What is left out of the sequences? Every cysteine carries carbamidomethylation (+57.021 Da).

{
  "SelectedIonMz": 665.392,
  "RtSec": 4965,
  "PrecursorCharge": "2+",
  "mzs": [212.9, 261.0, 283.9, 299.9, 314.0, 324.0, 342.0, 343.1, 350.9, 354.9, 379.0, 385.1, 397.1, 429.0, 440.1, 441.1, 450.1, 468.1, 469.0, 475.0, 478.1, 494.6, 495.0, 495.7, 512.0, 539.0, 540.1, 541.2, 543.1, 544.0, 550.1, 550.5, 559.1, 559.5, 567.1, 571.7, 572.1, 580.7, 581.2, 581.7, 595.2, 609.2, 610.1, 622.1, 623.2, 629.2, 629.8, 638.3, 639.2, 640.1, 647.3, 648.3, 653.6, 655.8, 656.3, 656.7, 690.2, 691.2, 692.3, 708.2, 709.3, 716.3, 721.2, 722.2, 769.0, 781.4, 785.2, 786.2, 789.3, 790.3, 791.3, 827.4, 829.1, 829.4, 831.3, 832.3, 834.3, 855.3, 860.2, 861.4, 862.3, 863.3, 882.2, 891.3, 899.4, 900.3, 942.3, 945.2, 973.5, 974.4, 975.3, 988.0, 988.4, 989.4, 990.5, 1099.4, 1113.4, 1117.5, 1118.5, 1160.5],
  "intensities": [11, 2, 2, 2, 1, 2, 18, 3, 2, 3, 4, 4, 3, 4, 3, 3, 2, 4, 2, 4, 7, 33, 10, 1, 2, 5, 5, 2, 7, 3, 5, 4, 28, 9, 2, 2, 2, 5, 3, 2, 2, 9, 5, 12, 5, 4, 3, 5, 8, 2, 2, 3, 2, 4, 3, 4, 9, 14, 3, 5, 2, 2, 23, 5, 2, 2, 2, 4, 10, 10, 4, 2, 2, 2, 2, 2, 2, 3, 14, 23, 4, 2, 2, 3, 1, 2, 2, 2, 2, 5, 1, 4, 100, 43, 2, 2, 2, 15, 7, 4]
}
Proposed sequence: VLEPGIVFSGLAK
P(correct): 0.99
Elemental formula: C63H104N14O17
Calculated mass: 1328.7704 Da
Backbone bonds with an ion: 8 of 12
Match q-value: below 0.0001
Observed mass: 1328.769 Da
Residues the ladder does not order: V1-L2, G10-K13
Annotated peaks: b2 = 212.9, b3 = 342.0, a5 = 468.1, y5 = 475.0, b5-H2O = 478.1, y10 2+ = 494.6, y11 2+ = 559.1, b6 = 609.2, b6 iso1 = 610.1, y6 = 622.1, y6 iso1 = 623.2, prec-H2O 2+ = 656.3, b7-H2O = 690.2, b7-NH3 = 691.2, b7-NH3 iso1 = 692.3, b7 = 708.2, b7 iso1 = 709.3, y7 = 721.2, y7 iso1 = 722.2, y8 = 834.3, b8 = 855.3, y9 = 891.3, b9 = 942.3, y10 = 988.4, y10 iso1 = 989.4, y11 = 1117.5, y11 iso1 = 1118.5

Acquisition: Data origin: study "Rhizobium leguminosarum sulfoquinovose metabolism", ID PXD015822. Species: Rhizobium cf. leguminosarum. Experimental condition: material: whole cell lysate; treatment: sulfoquinovose. The proteins had been digested by trypsin. MS2 spectra: CID, acquired on LTQ Orbitrap Elite. Fragment tolerance: 0.5 m/z.